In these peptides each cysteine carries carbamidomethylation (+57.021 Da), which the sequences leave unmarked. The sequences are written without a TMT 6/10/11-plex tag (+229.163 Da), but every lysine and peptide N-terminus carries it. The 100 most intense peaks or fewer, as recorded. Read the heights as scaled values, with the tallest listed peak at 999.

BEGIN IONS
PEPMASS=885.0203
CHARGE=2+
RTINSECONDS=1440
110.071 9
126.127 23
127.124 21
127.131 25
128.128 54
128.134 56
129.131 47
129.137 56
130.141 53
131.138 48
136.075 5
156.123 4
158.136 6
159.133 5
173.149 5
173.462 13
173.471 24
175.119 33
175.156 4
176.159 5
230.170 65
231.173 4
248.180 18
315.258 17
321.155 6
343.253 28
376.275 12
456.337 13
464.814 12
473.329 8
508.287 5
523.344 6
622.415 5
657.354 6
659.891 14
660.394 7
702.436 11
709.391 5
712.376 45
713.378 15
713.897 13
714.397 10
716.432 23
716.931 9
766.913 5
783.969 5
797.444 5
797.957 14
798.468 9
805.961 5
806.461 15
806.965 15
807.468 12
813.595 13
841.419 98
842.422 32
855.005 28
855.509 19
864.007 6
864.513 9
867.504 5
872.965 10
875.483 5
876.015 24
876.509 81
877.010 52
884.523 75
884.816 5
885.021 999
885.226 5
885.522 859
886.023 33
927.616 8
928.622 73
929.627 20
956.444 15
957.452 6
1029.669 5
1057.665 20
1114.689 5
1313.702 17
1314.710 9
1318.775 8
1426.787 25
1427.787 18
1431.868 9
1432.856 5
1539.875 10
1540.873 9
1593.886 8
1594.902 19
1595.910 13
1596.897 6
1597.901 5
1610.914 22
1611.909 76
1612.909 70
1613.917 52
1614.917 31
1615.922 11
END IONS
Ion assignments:
y1: 175.119
y4: 508.287
y6: 712.376
y7: 841.419
y8: 956.444
y9: 1313.702
y9 2+: 657.354
y10: 1426.787
y10 2+: 713.897
b1: 343.253
b2: 456.337
b3: 813.595
b4: 928.622
b5: 1057.665
b6: 1114.689
b8: 1318.775
b8 2+: 659.891
b9: 1431.868
b9 2+: 716.432
b10 2+: 797.957
y2-NH3: 321.155
a1: 315.258
a5: 1029.669
p-H2O 2+: 876.015
p-NH3 2+: 876.509
p 2+: 885.021
immonium Y: 136.075
intact tag: 230.170
reporter: 126.127
reporter: 127.124
reporter: 127.131
reporter: 128.128
reporter: 128.134
reporter: 129.131
reporter: 129.137
reporter: 130.141
reporter: 131.138
intact tag isotope: 231.173
b8 2+ isotope: 660.394
y6 isotope: 713.378
y10 2+ isotope: 714.397
b9 2+ isotope: 716.931
y7 isotope: 842.422
p-NH3 2+ isotope: 877.010
p 2+ isotope: 885.522
p 2+ 2nd isotope: 886.023
b4 isotope: 929.627
y8 isotope: 957.452
y9 isotope: 1314.710
y10 isotope: 1427.787
Suggested sequence: IIKDEGFGLYR 0.99
Formula: C77[13C]8H135N17[15N]2O21
Monoisotopic mass: 1768.0289 Da
Error: -1.6 ppm
Share of listed intensity explained: 81%
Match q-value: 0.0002
Species: Chaetomium thermophilum
Order taken from the database: none

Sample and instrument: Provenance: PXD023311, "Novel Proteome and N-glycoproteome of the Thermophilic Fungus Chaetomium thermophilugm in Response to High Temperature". Organism(s): Thermochaetoides thermophila. Proteolytic enzyme: trypsin. Tandem mass spectra were obtained on Q Exactive Plus by means of HCD fragmentation.